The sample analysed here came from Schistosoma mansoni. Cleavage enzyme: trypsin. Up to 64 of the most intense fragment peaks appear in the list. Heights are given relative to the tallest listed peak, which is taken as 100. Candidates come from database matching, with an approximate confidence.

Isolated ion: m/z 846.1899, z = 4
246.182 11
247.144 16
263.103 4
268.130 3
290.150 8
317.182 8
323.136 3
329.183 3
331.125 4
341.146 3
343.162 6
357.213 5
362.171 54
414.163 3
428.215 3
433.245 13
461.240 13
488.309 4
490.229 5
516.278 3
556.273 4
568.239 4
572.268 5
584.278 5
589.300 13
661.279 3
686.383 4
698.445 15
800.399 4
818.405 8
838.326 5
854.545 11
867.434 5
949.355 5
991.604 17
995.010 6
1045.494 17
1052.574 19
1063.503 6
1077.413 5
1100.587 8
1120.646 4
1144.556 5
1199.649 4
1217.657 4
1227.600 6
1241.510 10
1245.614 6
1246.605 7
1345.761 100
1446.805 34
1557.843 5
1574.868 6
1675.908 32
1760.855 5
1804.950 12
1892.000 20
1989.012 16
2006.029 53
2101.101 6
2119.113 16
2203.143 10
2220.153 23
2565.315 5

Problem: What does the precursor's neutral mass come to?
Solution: Applying (m/z − 1.00728) × 4 yields 3380.730 Da.

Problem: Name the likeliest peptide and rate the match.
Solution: VFDVQTQSGTVTINSETQTPQEHRPIIEVK (0.99)

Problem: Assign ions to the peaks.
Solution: 246.18 y(2) | 247.14 b(2) | 263.10 int(FD) | 329.18 int(VQT) | 331.13 int(NSE) | 343.16 int(DVQ) | 357.21 y(3)-H2O | 362.17 b(3) | 428.22 int(TQTP) | 433.25 a(4) | 461.24 b(4) | 488.31 y(4) | 490.23 int(FDVQ) | 572.27 b(5)-NH3 | 589.30 b(5) | 698.45 y(6) | 800.40 b(7)-H2O | 818.41 b(7) | 854.55 y(7) | 991.60 y(8) | 995.01 y(17)-NH3^2 | 1045.49 b(10)-H2O | 1063.50 b(10) | 1120.65 y(9) | 1144.56 b(11)-H2O | 1245.61 b(12)-H2O | 1246.61 b(12)-NH3 | 1345.76 y(11) | 1446.81 y(12) | 1557.84 y(13)-NH3 | 1574.87 y(13) | 1675.91 y(14) | 1804.95 y(15) | 1892.00 y(16) | 1989.01 y(17)-NH3 | 2006.03 y(17) | 2101.10 y(18)-H2O | 2119.11 y(18) | 2203.14 y(19)-NH3 | 2220.15 y(19)

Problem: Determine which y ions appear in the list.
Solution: y2, y4, y6, y7, y8, y9, y11, y12, y13, y14, y15, y16, y17, y18 and y19.